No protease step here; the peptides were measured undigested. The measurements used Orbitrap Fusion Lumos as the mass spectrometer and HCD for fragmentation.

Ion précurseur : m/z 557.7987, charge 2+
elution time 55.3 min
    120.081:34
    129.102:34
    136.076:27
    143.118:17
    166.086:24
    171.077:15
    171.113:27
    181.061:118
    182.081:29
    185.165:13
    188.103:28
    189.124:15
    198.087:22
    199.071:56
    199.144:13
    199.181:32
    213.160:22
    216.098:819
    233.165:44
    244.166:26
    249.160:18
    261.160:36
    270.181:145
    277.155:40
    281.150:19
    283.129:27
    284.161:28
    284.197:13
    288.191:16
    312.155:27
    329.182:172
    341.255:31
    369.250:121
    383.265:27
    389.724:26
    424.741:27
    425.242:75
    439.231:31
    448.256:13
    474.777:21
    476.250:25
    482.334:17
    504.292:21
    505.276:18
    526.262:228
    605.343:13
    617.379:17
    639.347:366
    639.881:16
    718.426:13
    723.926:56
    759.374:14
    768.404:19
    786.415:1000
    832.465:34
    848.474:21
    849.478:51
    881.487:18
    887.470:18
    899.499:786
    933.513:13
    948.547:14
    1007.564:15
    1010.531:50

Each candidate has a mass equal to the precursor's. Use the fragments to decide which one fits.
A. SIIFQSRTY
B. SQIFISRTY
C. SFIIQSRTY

B fits best. The b and y ions that match come to 6 for A, 12 for B and 6 for C.

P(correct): 0.99
Assigned peaks: y6 (786.415), b2 (216.098), y7 (899.499), y5 (639.347), y4 (526.262), b3 (329.182), b2-NH3 (199.071), y8-NH3 (1010.531), IF-CO internal (233.165), IF internal (261.160), b7 (832.465), imm. F (120.081), y3 (439.231), y1 (182.081), a2 (188.103), y2 (283.129), b3-NH3 (312.155), imm. Y (136.076), b4 (476.250), b2-H2O (198.087), FISR internal (504.292), y6-H2O (768.404), y8-H2O^2 (505.276), y7-H2O (881.487), a4 (448.256), b8 (933.513)